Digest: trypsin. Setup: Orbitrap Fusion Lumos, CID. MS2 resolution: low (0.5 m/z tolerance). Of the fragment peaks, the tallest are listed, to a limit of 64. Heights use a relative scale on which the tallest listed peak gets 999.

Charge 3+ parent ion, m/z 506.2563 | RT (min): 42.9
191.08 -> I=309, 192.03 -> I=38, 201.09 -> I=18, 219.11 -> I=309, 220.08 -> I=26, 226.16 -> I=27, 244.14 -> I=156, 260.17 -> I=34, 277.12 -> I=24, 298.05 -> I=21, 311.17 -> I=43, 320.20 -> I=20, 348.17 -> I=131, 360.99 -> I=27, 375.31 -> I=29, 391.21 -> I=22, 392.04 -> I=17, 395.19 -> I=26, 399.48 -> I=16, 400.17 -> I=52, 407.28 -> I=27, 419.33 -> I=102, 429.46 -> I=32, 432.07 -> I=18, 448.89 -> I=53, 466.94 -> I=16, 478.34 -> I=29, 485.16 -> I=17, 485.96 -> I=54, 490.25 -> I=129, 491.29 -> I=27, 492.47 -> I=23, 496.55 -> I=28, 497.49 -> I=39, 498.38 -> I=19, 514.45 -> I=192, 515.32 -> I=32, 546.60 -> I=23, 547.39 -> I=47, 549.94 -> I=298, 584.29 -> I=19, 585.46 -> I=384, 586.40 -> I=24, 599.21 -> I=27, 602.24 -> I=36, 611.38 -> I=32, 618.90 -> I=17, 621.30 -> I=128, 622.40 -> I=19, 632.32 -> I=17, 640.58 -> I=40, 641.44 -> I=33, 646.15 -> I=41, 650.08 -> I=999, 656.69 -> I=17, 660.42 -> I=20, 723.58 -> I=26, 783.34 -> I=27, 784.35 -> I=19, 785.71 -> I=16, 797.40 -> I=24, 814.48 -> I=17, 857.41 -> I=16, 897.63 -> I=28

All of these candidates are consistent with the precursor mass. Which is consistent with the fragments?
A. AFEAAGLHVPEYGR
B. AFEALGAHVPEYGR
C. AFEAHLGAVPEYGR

A. Matched b and y ions stand at 22 for A, 18 for B and 15 for C.

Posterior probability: 99%
Annotation: 395.19 is y3, 621.30 is y5, 311.17 is y5^2, 857.41 is y7, 485.96 is y8^2, 514.45 is y9^2, 549.94 is y10^2, 585.46 is y11^2, 650.08 is y12^2, 723.58 is y13^2, 219.11 is b2, 348.17 is b3, 419.33 is b4, 490.25 is b5, 547.39 is b6, 660.42 is b7, 797.40 is b8, 448.89 is b9^2, 191.08 is a2, 491.29 is b5 M+1, 622.40 is y5 M+1